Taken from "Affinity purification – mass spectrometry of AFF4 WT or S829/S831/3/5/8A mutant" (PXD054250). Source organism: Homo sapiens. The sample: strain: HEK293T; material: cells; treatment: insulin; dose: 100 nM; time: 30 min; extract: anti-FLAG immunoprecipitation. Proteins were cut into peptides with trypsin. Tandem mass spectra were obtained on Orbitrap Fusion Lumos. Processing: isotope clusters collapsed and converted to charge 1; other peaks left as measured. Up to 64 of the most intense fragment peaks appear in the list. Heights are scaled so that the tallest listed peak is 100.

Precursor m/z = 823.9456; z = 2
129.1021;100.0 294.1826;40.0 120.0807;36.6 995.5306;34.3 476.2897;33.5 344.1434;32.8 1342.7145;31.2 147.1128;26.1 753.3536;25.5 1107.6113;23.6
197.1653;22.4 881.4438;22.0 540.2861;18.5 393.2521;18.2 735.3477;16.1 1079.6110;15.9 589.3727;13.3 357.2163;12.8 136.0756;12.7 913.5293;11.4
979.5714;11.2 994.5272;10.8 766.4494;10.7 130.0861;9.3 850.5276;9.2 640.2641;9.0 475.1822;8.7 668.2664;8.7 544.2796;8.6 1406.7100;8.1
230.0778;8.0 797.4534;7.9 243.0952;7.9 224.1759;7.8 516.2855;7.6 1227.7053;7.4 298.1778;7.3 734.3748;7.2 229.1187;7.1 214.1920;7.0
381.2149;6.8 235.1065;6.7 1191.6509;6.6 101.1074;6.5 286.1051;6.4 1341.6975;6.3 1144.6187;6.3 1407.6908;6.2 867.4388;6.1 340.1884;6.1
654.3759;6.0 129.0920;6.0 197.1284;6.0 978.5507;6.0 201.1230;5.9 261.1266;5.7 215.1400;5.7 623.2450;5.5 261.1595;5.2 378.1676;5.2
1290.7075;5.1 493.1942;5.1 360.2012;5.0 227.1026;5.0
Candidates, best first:
1. KIDFTEFLLM(ox)VFK - confident
Theoretical neutral mass: 1645.8790 Da
Precursor mass error: -1.4 ppm
Share of listed intensity explained: 52%
Protein: Filaggrin (FLG, P20930)
Location: 68-80
Taxon: Homo sapiens
Neutral mass: 1645.877 Da
Order not shown by the fragments: K1-D3, F4-E6
Peaks accounted for: 101.11 [a1]; 120.08 [Imm-F]; 129.10 [y1-H2O]; 130.09 [y1-NH3]; 147.11 [y1]; 214.19 [a2]; 224.18 [b2-H2O]; 294.18 [y2]; 340.19 [b3-NH3]; 357.22 [b3]; 378.17 [int FTE]; 393.25 [y3]; 476.29 [y4-CH4SO]; 493.19 [int DFTE]; 540.29 [y4]; 589.37 [y5-CH4SO]; 734.37 [b6]; 766.45 [y6]; 881.44 [b7]; 913.53 [y7]; 994.53 [b8]; 1079.61 [a9]; 1107.61 [b9]